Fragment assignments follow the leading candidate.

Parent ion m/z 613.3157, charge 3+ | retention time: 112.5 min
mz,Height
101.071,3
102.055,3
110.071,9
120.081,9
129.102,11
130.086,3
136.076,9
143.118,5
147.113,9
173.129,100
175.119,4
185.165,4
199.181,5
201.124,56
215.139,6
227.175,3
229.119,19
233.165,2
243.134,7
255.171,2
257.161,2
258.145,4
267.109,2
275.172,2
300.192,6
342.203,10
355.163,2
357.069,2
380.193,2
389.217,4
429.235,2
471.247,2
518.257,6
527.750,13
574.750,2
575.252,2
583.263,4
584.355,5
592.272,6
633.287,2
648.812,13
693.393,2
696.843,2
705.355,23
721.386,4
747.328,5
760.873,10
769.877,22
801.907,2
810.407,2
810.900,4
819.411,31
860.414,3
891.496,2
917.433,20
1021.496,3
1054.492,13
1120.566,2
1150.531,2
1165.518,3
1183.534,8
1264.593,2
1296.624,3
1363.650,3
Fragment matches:
mz,ion
147.113,y(1)
275.172,y(2)
389.217,y(3)
518.257,y(4)
633.287,y(5)
747.328,y(6)
860.414,y(7)
917.433,y(8)
1054.492,y(9)
527.750,y(9)++
1183.534,y(10)
592.272,y(10)++
1296.624,y(11)
648.812,y(11)++
705.355,y(12)++
769.877,y(13)++
819.411,y(14)++
201.124,b(2)
300.192,b(3)
429.235,b(4)
129.102,y(1)-H2O
130.086,y(1)-NH3
257.161,y(2)-H2O
258.145,y(2)-NH3
1165.518,y(10)-H2O
583.263,y(10)-H2O++
696.843,y(12)-NH3++
760.873,y(13)-H2O++
810.407,y(14)-H2O++
810.900,y(14)-NH3++
173.129,a(2)
199.181,internal II-CO
215.139,internal EI-CO
227.175,internal II
229.119,internal VE
243.134,internal EI
267.109,internal EH
342.203,internal LVE
380.193,internal IEH
101.071,imm Q
102.055,imm E
110.071,imm H
Top candidate: SLVEIIEHGLNDENQK (confidence 99%)
Modified residues: none | Molecular formula: C78H128N22O29 | Monoisotopic mass: 1836.9218 Da | Precursor error: +1.9 ppm | Bond coverage: 14 of 15 | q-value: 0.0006 | Measured neutral mass: 1836.925 Da

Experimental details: Experimental condition: organism: Phelipanche ramosa; material: seeds. Digest: trypsin. Which instrument and fragmentation? Orbitrap Exploris 240 and HCD.